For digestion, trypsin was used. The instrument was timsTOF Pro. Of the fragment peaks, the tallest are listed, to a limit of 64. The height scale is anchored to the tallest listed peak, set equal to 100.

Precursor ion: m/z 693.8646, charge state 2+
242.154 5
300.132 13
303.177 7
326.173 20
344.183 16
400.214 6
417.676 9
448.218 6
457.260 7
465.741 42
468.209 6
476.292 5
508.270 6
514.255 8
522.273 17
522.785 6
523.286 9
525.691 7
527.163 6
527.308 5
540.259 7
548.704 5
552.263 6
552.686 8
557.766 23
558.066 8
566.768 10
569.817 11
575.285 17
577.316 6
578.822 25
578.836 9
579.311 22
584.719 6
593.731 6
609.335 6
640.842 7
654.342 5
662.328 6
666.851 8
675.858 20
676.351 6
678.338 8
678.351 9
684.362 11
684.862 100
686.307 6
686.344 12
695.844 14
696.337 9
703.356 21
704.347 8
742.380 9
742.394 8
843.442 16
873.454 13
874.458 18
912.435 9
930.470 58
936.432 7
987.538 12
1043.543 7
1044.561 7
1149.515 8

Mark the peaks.
326.173: b3-H2O; 344.183: b3; 457.260: b4; 465.741: y8^2; 476.292: y4; 522.273: y9^2; 569.817: y10-H2O^2; 578.822: y10^2; 684.862: precursor-H2O^2; 742.380: y6; 843.442: y7; 930.470: y8; 1043.543: y9

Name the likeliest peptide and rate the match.
ETLISTHESTIR (confident, 99%)

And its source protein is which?
Fibrinogen gamma-B chain (FGG, P12799), residues 121 to 132.